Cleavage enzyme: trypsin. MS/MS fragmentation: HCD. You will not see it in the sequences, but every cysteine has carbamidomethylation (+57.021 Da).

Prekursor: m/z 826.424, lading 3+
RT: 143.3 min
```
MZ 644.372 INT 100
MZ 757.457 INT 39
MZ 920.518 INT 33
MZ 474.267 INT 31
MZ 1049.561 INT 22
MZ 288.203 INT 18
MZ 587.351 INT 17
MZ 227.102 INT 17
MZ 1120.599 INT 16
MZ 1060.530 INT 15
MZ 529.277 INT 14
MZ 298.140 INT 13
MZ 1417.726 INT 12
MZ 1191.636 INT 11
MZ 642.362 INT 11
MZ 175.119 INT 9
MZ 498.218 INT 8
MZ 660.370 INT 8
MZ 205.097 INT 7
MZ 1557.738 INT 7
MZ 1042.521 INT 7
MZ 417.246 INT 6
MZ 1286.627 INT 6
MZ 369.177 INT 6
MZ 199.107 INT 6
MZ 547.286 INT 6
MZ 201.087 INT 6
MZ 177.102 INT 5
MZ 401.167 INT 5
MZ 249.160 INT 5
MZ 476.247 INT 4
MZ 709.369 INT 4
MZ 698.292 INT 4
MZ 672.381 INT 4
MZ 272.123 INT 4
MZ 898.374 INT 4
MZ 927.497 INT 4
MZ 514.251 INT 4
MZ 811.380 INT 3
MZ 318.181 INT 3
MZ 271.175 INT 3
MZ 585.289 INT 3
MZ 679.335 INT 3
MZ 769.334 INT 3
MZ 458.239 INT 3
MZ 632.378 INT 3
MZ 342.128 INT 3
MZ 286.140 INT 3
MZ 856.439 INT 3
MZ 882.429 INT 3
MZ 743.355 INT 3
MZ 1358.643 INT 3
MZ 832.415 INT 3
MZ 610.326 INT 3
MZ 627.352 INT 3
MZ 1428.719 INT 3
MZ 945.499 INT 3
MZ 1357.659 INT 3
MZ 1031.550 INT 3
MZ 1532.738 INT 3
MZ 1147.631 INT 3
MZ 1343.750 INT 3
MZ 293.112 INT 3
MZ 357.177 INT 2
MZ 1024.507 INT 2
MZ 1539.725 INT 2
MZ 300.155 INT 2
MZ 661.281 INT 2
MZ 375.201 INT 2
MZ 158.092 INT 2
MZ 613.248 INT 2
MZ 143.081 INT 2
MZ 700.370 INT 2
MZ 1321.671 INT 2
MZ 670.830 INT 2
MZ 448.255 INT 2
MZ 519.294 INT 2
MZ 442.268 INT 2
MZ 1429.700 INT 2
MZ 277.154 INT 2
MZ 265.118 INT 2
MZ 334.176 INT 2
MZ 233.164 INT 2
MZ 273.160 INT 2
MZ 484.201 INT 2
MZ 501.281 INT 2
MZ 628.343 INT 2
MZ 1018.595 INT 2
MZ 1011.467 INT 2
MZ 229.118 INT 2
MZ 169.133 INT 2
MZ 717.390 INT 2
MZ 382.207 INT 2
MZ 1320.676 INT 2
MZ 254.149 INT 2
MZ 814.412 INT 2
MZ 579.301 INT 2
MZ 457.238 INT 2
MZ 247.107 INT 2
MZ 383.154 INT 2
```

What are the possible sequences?
GFLGTALGDLDPEAAEYLGLGELR (very strong)

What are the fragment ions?
int. AA (143.081) | y1-NH3 (158.092) | y1 (175.119) | a2 (177.102) | int. PE-CO (199.107) | int. EA (201.087) | b2 (205.097) | int. PE (227.102) | int. DL (229.118) | int. YL-CO (249.160) | int. EY-CO (265.118) | y2-NH3 (271.175) | int. EAA (272.123) | int. YL (277.154) | int. LGD (286.140) | y2 (288.203) | int. EY (293.112) | int. PEA (298.140) | int. LGE (300.155) | b3 (318.181) | int. YLG (334.176) | int. DPE (342.128) | int. ALGD (357.177) | int. PEAA (369.177) | b4 (375.201) | int. GDLD (401.167) | y3 (417.246) | a5 (448.255) | y4-NH3 (457.238) | b5-H2O (458.239) | y4 (474.267) | b5 (476.247) | int. PEAAE (498.218) | a6 (519.294) | b6-H2O (529.277) | b6 (547.286) | y5 (587.351) | y6-NH3 (627.352) | a7 (632.378) | b7-H2O (642.362) | y6 (644.372) | b7 (660.370) | int. PEAAEY (661.281) | y13-H2O^2 (700.370) | y13^2 (709.369) | b8 (717.390) | y7 (757.457) | b9-H2O (814.412) | b9 (832.415) | y8 (920.518) | b10-H2O (927.497) | b10 (945.499) | y9-H2O (1031.550) | b11-H2O (1042.521) | y9 (1049.561) | b11 (1060.530) | y10 (1120.599) | y11 (1191.636) | b13 (1286.627) | y12 (1320.676) | y12+i (1321.671) | b14 (1357.659) | y13 (1417.726) | b16-H2O (1539.725) | b16 (1557.738)

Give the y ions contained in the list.
y1, y2, y3, y4, y5, y6, y7, y8, y9, y10, y11, y12 and y13.

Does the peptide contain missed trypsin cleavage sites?
Zero missed sites.